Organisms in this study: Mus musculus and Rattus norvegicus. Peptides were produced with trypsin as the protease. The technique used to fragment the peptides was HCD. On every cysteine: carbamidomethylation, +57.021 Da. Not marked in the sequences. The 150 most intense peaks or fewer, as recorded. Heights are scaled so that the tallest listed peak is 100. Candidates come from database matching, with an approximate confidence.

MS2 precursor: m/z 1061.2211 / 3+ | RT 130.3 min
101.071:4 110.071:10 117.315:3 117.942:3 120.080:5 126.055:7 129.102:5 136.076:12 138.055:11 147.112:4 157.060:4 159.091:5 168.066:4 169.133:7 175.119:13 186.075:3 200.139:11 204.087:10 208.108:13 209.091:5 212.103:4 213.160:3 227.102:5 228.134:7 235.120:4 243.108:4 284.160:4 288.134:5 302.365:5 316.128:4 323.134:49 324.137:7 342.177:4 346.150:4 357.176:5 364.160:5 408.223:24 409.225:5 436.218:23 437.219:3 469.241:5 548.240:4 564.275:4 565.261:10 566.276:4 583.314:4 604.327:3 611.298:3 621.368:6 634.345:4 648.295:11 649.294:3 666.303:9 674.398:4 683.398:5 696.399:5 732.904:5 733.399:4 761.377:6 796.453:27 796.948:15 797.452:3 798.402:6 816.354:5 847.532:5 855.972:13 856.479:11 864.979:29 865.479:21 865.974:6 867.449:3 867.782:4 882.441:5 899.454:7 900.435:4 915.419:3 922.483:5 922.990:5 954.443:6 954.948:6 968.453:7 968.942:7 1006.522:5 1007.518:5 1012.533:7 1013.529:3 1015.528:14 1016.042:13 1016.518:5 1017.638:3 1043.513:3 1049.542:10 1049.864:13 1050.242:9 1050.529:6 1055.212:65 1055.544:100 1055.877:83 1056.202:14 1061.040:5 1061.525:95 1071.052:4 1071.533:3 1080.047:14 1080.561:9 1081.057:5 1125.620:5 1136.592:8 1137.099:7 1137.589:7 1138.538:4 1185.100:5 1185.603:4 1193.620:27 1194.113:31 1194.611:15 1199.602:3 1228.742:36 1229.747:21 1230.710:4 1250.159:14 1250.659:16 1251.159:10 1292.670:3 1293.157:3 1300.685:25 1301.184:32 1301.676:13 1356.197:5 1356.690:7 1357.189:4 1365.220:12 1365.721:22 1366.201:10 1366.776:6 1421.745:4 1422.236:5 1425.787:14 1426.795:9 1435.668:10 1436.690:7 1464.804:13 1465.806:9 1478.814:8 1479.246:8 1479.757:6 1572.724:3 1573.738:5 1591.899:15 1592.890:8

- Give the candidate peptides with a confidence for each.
  QPNLETINLEWDHPEHPNGILIGYILR
Match confidence: 99%

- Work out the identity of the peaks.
  101.071: a1, 110.071: imm H, 136.076: imm Y, 159.091: imm W, 175.119: y1, 200.139: internal-NL-CO, 208.108: b2-H2O, 209.091: b2-NH3, 212.103: internal-PN, 227.102: internal-PE, 228.134: internal-NL, 235.120: internal-HP, 288.134: internal-EW-CO, 316.128: internal-EW, 323.134: b3-NH3, 324.137: b3-NH3 isotope, 346.150: internal-HPE-H2O, 357.176: internal-NLE, 364.160: internal-HPE, 436.218: b4-NH3, 437.219: b4-NH3 isotope, 564.275: b5-H2O, 565.261: b5-NH3, 621.368: y5, 666.303: b6-NH3, 683.398: y12 2+, 796.453: y14 2+, 796.948: y14 2+ isotope, 797.452: y14 2+ 2nd isotope, 847.532: y7, 855.972: y15-H2O 2+, 856.479: y15-H2O 2+ isotope, 864.979: y15 2+, 865.479: y15 2+ isotope, 865.974: y15 2+ 2nd isotope, 900.435: b15-NH3 2+, 922.483: y16 2+, 922.990: y16 2+ isotope, 968.453: b16-H2O 2+, 968.942: b16-NH3 2+, 1006.522: b9-NH3, 1007.518: b9-NH3 isotope, 1015.528: y17 2+, 1016.042: y17 2+ isotope, 1017.638: y9, 1055.212: prec-H2O 3+, 1055.544: prec-H2O 3+ isotope, 1055.877: prec-H2O 3+ 2nd isotope, 1056.202: prec-H2O 3+ 3rd isotope, 1071.052: y18-H2O 2+, 1071.533: y18-NH3 2+, 1080.047: y18 2+, 1080.561: y18 2+ isotope, 1081.057: y18 2+ 2nd isotope, 1136.592: y19 2+, 1137.099: y19 2+ isotope, 1137.589: y19 2+ 2nd isotope, 1185.100: y20-NH3 2+, 1185.603: y20-NH3 2+ isotope, 1193.620: y20 2+, 1194.113: y20 2+ isotope, 1194.611: y20 2+ 2nd isotope, 1228.742: y11, 1229.747: y11 isotope, 1250.159: y21 2+, 1250.659: y21 2+ isotope, 1251.159: y21 2+ 2nd isotope, 1300.685: y22 2+, 1301.184: y22 2+ isotope, 1301.676: y22 2+ 2nd isotope, 1356.197: y23-H2O 2+, 1356.690: y23-H2O 2+ isotope, 1357.189: y23-H2O 2+ 2nd isotope, 1365.220: y23 2+, 1365.721: y23 2+ isotope, 1366.201: y23 2+ 2nd isotope, 1421.745: y24 2+, 1422.236: y24 2+ isotope, 1435.668: b12-H2O, 1436.690: b12-NH3, 1572.724: b13-H2O, 1573.738: b13-NH3, 1591.899: y14, 1592.890: y14 isotope

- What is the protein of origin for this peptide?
  Neurofascin (Nfasc, Q810U3, Mus musculus), residues 835 to 861.

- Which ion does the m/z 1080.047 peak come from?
  The ion at m/z 1080.047 is y18 2+, corresponding to the last 18 residues (EWDHPEHPNGILIGYILR), charge 2+.

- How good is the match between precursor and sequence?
  Since the calculated m/z is 1061.2192, the error works out to +1.8 ppm.

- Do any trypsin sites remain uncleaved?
  Zero.